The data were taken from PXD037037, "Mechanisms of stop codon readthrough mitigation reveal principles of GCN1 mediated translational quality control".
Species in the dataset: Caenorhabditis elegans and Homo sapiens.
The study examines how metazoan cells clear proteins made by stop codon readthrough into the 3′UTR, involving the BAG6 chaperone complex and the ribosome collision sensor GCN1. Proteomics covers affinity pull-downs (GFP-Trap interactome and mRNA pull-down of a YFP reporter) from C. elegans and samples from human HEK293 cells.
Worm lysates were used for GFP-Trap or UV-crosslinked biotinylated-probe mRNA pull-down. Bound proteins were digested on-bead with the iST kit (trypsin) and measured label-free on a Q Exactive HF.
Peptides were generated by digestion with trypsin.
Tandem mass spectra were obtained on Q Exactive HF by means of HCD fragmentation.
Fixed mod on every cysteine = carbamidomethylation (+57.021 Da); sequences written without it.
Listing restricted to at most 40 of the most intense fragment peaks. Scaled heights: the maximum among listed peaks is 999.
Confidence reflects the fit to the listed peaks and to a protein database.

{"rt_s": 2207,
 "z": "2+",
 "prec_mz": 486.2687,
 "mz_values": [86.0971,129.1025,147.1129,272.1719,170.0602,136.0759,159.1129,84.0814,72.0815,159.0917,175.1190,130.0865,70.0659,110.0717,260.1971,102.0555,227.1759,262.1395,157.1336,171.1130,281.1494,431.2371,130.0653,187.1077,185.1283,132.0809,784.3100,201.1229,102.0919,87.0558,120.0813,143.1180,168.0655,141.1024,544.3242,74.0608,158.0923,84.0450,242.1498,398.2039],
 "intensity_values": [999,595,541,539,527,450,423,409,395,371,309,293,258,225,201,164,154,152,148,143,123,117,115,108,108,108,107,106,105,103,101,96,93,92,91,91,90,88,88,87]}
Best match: LANEIANAR, 0.80 or another sequence or form, 0.20
Peaks accounted for: 175.1190: y1, 431.2371: y4, 544.3242: y5, 185.1283: b2, 158.0923: y1-NH3, 157.1336: a2, 84.0450: immonium E-H2O, 86.0971: immonium L/I, 87.0558: immonium N, 102.0555: immonium E